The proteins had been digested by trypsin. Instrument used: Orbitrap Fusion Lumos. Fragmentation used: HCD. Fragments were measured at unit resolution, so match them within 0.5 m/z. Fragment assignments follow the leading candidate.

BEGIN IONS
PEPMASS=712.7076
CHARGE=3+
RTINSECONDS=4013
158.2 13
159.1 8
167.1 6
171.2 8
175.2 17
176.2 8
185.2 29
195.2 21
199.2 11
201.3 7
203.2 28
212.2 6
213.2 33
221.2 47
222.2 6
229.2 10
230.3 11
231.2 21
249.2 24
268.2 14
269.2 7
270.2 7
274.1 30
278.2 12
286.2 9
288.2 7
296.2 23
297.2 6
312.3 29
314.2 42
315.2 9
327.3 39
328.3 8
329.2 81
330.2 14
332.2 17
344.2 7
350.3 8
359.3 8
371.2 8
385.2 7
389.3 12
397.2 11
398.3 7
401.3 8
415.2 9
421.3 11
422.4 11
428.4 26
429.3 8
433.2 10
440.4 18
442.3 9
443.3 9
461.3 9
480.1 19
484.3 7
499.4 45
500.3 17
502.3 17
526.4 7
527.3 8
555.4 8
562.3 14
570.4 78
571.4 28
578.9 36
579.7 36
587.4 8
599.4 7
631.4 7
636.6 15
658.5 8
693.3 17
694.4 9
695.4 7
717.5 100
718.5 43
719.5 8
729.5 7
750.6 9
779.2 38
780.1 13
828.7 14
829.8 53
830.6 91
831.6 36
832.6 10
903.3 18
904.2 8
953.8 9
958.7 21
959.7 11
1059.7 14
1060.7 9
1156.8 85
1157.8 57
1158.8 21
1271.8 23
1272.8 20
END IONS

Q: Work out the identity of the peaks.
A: y1 +R at 175.2, y3 +PG at 329.2, y4 +V at 428.4, y5 +A at 499.4, y6 +A at 570.4, y7 +F at 717.5, y7^2 at 359.3, y8 +L at 830.6, y9 +K at 958.7, y9^2 at 480.1, y10 +T at 1059.7, y11 +P at 1156.8, y11^2 at 578.9, y12 +D at 1271.8, y12^2 at 636.6, y13^2 +I at 693.3, y14^2 +D at 750.6, y15^2 +G at 779.2, y16^2 +T at 829.8, y17^2 +F at 903.3, y18^2 +T at 953.8, b2 +ET at 231.2, b3 +T at 332.2, y1-NH3 at 158.2, y3-NH3 at 312.3, b2-H2O at 213.2, b3-H2O at 314.2, b4-H2O at 461.3, b5-H2O at 562.3, a2 at 203.2, y4+i at 429.3, y5+i at 500.3, y6+i at 571.4, y7+i at 718.5, y8+i at 831.6, y9+i at 959.7, y10+i at 1060.7, y11+i at 1157.8, y12+i at 1272.8

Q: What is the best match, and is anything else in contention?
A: ETTFTGDIDPTKLFAAVPGR
Reliability: secure
Close rivals: none in contention

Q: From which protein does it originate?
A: Acetyl-CoA carboxylase, putative (Tb08.10K10.720, Q57YR7), residues 653 to 672.

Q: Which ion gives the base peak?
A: That's y7 at m/z 717.5, in other words the last 7 residues (FAAVPGR), charge 1+.

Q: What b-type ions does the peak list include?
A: b2 and b3.